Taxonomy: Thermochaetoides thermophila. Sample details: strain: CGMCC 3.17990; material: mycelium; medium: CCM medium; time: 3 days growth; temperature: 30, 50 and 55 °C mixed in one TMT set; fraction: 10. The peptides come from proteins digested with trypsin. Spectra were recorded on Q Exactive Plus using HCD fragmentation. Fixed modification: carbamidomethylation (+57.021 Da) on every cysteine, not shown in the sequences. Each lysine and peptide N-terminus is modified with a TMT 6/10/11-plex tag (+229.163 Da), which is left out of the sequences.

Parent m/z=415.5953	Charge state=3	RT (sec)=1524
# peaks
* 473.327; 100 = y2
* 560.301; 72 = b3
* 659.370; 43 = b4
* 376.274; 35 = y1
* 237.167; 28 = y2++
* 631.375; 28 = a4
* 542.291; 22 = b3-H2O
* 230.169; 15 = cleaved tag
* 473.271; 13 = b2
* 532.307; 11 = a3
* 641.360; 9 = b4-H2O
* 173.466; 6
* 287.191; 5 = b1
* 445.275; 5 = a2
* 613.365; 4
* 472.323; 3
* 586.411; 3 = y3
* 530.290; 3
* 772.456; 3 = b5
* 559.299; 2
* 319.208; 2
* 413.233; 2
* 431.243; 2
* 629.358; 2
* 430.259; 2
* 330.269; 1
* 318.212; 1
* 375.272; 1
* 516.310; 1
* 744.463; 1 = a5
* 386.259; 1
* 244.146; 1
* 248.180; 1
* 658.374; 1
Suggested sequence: GWSVLPK 99%
Modified residues: only the fixed ones
Molecular formula: C54[13C]8H99N11[15N]2O13
Precursor error: -4.3 ppm
Bonds covered: 6 of 6
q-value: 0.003
Order not fixed by the main ion series: none